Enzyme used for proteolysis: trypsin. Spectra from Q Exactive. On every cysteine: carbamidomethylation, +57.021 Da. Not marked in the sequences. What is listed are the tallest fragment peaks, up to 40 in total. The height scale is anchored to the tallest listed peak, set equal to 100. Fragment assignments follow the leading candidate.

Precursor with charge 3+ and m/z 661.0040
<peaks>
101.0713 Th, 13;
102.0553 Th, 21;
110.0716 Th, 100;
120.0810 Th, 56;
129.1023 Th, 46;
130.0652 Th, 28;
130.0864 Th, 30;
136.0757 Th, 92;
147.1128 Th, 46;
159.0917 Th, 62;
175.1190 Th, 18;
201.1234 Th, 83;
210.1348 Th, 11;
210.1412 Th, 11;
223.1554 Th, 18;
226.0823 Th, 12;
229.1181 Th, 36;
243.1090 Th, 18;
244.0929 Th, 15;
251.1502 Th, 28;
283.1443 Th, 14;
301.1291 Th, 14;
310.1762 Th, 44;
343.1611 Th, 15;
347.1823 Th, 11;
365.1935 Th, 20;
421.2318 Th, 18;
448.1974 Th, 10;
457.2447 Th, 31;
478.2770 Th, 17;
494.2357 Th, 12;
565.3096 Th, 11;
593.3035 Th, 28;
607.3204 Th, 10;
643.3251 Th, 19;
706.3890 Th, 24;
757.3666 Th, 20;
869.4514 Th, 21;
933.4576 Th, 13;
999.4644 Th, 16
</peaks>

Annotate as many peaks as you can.
147.1128: y1
310.1762: y2
457.2447: y3
643.3251: y4
757.3666: y5
999.4644: y7
229.1181: b2
343.1611: b3
593.3035: b5
706.3890: b6
869.4514: b7
129.1023: y1-H2O
130.0864: y1-NH3
201.1234: a2
565.3096: a5
223.1554: int(LH-CO)
226.0823: int(EN-H2O)
243.1090: int(NQ)
244.0929: int(EN)
251.1502: int(LH)
301.1291: int(NW)
365.1935: int(NLH)
448.1974: int(NWF)
478.2770: int(NLHL)
494.2357: int(ENLH)
101.0713: imm. Q
102.0553: imm. E
110.0716: imm. H
120.0810: imm. F
136.0757: imm. Y
159.0917: imm. W

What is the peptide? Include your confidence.
VENLHLYLNQNWFYK
Match probability: 99%

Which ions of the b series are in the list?
b2, b3, b5, b6 and b7.

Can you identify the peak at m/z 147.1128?
The ion observed at m/z 147.1128 is y1. It represents the last residue (K), charge 1+.